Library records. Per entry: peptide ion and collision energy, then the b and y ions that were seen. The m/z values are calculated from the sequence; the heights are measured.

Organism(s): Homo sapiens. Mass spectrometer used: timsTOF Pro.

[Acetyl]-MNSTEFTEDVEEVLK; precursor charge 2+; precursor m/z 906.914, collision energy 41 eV
288.101[84] <b2>;
476.181[77] <b4>;
488.308[97] <y4>;
605.224[42] <b5>;
617.350[96] <y5>;
716.419[100] <y6>;
752.292[44] <b6>;
831.446[82] <y7>;
853.340[90] <b7>;
960.488[89] <y8>;
1061.536[99] <y9>;
1097.409[86] <b9>;
1208.604[48] <y10>;
1337.647[49] <y11>;
1438.695[70] <y12>

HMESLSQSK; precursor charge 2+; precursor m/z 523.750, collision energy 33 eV
362.203[100] <y3>;
485.181[27] <b4>;
562.320[51] <y5>;
598.265[50] <b5>;
778.394[46] <y7>;
900.388[50] <b8>;
909.435[52] <y8>

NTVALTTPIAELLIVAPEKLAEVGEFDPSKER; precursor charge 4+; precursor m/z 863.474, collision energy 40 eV
315.166[64] <b3>;
386.203[93] <b4>;
499.287[100] <b5>;
616.341[68] <y5>;
738.870[65] <y13²⁺>;
915.965[61] <y16²⁺>;
1001.018[83] <y18²⁺>;
1007.479[43] <y8>;
1044.619[24] <b20²⁺>;
1057.560[52] <y19²⁺>;
1064.501[44] <y9>;
1114.102[70] <y20²⁺>;
1163.569[31] <y10>;
1170.644[91] <y21²⁺>;
1292.612[58] <y11>

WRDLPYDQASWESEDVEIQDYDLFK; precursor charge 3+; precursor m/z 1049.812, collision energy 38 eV
294.181[41] <y2>;
343.188[38] <b2>;
407.265[57] <y3>;
458.215[29] <b3>;
522.292[28] <y4>;
537.754[53] <b8²⁺>;
571.299[29] <b4>;
573.272[44] <b9²⁺>;
585.787[62] <y9²⁺>;
635.322[93] <y10²⁺>;
685.356[32] <y5>;
757.357[47] <y12²⁺>;
774.349[44] <b12²⁺>;
800.383[47] <y6>;
800.872[31] <y13²⁺>;
817.865[46] <b13²⁺>;
831.415[43] <b6>;
882.387[29] <b14²⁺>;
928.441[38] <y7>;
939.900[42] <b15²⁺>;
946.442[13] <b7>;
958.433[45] <y15²⁺>;
989.434[100] <b16²⁺>;
1037.468[58] <y17²⁺>;
1041.525[24] <y8>;
1053.956[38] <b17²⁺>;
1110.498[39] <b18²⁺>;
1145.537[26] <b9>;
1159.011[41] <y19²⁺>;
1170.568[26] <y9>;
1232.569[40] <b10>;
1269.636[10] <y10>;
1313.572[46] <b21²⁺>;
1384.663[30] <y11>;
1427.628[28] <b23²⁺>;
1634.723[5] <b13>

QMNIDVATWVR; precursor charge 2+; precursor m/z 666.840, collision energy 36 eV
274.187[67] <y2>;
374.149[62] <b3>;
632.352[54] <y5>;
731.420[13] <y6>;
846.447[100] <y7>;
1073.574[18] <y9>

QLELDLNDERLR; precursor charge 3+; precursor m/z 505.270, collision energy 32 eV
242.150[5] <b2>;
401.712[74] <y6²⁺>;
458.254[100] <y7²⁺>;
515.767[48] <y8²⁺>;
572.309[46] <y9²⁺>;
573.347[40] <y4>;
636.831[33] <y10²⁺>;
688.374[5] <y5>;
693.373[38] <y11²⁺>;
802.417[38] <y6>

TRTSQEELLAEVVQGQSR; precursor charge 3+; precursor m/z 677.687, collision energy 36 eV
416.693[74] <b7²⁺>;
447.231[84] <y4>;
529.777[50] <b9²⁺>;
565.296[66] <b10²⁺>;
574.294[46] <b5>;
575.290[33] <y5>;
629.817[31] <b11²⁺>;
674.358[39] <y6>;
703.337[36] <b6>;
773.426[100] <y7>;
832.380[28] <b7>;
885.455[45] <b16²⁺>;
902.469[45] <y8>;
945.464[36] <b8>;
973.506[60] <y9>;
1058.548[27] <b9>;
1086.590[5] <y10>;
1129.585[30] <b10>;
1258.627[13] <b11>

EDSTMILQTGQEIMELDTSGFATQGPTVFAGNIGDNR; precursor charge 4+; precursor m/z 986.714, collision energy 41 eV
461.210[66] <y4>;
564.197[64] <b5>;
630.820[100] <y12²⁺>;
659.331[68] <y13²⁺>;
677.281[90] <b6>;
688.337[61] <y6>;
723.360[35] <y14²⁺>;
745.359[38] <y7>;
773.884[20] <y15²⁺>;
790.365[51] <b7>;
809.403[47] <y16²⁺>;
816.396[54] <y8>;
911.448[59] <y18²⁺>;
918.424[43] <b8>;
963.464[69] <y9>;
1019.471[83] <b9>;
1062.533[58] <y10>;
1063.001[55] <y21²⁺>;
1163.580[8] <y11>;
1184.064[39] <y23²⁺>;
1260.633[66] <y12>;
1333.594[77] <b12>;
1446.678[37] <b13>;
1546.761[30] <y15>;
1577.719[43] <b14>

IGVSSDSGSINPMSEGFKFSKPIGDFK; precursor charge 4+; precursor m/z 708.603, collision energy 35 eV
559.272[82] <b6>;
676.366[33] <y6>;
703.326[22] <b8>;
790.358[52] <b9>;
793.914[87] <y14²⁺>;
859.435[78] <y15²⁺>;
903.442[79] <b10>;
907.961[100] <y16²⁺>;
964.982[60] <y17²⁺>;
970.957[31] <b19²⁺>;
1017.485[51] <b11>;
1038.562[79] <y9>;
1137.067[48] <y21²⁺>;
1166.657[95] <y10>